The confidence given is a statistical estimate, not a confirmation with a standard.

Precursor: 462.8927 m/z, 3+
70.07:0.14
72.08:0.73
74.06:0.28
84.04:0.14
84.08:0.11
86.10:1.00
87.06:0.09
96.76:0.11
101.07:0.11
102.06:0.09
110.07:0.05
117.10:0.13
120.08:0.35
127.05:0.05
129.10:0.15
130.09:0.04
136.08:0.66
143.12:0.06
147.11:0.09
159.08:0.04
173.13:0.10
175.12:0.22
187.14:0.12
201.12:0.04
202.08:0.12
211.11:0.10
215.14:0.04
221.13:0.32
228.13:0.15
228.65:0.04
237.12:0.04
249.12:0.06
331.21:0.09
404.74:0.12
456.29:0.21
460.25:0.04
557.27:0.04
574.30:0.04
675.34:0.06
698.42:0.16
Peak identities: 72.08: imm(V), 74.06: a1, 84.04: imm(E-H2O), 87.06: imm(N), 102.06: imm(E), 120.08: imm(F), 136.08: imm(Y), 175.12: y1, 202.08: SN internal, 221.13: a2, 249.12: b2, 331.21: y3, 460.25: y4, 557.27: y5-NH3, 574.30: y5, 675.34: y6
Candidates, best first:
- TFSNVYTNEGVR | firm
PTMs: none
Molecular formula: C60H91N17O21
Calculated mass: 1385.6575 Da
Error: -0.9 ppm
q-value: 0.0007
Observed mass: 1385.656 Da
Residues the ladder does not order: T1-F2, S3-Y6, G10-V11

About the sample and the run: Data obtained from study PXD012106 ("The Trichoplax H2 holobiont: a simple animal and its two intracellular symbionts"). The sample was sourced from Trichoplax sp. H2. The sample: material: whole animals. Proteolysis was carried out with trypsin. Mass spectrometer Q Exactive, fragmentation HCD.